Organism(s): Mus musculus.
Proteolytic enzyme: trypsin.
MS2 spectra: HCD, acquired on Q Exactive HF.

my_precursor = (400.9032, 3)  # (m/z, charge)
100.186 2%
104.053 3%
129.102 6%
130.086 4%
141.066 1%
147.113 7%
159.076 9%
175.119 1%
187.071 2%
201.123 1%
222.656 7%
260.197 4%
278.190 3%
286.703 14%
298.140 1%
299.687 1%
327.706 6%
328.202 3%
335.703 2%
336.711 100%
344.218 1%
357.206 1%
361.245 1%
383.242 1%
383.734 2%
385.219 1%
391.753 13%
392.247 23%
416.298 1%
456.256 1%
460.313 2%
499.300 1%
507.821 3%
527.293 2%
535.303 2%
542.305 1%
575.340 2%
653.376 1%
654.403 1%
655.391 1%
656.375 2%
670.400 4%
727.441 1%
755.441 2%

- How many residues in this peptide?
  A total of 11 residues.

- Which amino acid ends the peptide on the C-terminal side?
  Lysine, written K.

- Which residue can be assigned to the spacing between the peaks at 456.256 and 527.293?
  The step is 71.037; alanine (A) has residue mass 71.037 and matches it.

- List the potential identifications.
    DALRAVDTVLK (secure)

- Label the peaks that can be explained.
  129.102 (y1-H2O), 130.086 (y1-NH3), 147.113 (y1), 159.076 (a2), 187.071 (b2), 260.197 (y2), 456.256 (b4), 460.313 (y4), 499.300 (a5), 507.821 (y9^2), 527.293 (b5), 575.340 (y5), 727.441 (y7-H2O)